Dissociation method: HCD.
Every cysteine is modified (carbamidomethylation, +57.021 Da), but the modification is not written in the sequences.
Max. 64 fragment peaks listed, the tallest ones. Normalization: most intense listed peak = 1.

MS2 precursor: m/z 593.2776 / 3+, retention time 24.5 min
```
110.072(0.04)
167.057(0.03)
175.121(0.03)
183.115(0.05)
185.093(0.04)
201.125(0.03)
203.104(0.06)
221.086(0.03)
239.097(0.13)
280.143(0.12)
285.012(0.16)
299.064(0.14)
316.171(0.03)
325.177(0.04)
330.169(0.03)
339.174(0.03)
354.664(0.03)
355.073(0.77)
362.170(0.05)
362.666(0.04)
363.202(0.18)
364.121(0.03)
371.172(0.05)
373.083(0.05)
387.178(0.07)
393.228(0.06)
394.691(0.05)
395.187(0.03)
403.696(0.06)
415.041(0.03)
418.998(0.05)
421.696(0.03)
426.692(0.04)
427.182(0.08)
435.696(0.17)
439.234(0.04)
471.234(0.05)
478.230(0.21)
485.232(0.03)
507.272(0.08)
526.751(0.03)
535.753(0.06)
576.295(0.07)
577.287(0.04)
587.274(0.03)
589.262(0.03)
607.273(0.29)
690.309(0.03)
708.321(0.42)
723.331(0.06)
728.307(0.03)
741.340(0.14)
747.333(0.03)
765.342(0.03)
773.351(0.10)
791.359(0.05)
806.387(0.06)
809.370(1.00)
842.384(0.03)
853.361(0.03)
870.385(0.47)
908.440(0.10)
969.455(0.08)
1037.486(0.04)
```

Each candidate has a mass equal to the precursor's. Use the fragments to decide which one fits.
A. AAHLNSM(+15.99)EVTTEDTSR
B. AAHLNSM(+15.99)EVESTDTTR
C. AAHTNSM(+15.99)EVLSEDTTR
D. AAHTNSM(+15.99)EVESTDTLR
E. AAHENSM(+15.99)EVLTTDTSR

Selected: A, AAHLNSM(+15.99)EVTTEDTSR. Matching b and y ions: 19 for A, 13 for B, 5 for C, 2 for D and 5 for E.

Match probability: 99%
Fragment matches: 175.121 = y1 | 363.202 = y3 | 478.230 = y4 | 607.273 = y5 | 708.321 = y6 | 354.664 = y6++ | 809.370 = y7 | 908.440 = y8 | 1037.486 = y9 | 280.143 = b3 | 393.228 = b4 | 507.272 = b5 | 741.340 = b7 | 371.172 = b7++ | 870.385 = b8 | 435.696 = b8++ | 969.455 = b9 | 485.232 = b9++ | 535.753 = b10++ | 589.262 = y5-H2O | 690.309 = y6-H2O | 791.359 = y7-H2O | 576.295 = b6-H2O | 723.331 = b7-H2O | 362.170 = b7-H2O++ | 806.387 = b8-CH4SO | 853.361 = b8-NH3 | 426.692 = b8-H2O++ | 427.182 = b8-NH3++ | 526.751 = b10-H2O++ | 587.274 = precursor-H2O+++ | 183.115 = internal-VT-H2O | 185.093 = internal-TT-H2O | 201.125 = internal-VT | 203.104 = internal-TT | 330.169 = internal-EVT | 364.121 = internal-SM(+15.99)E | 110.072 = imm. H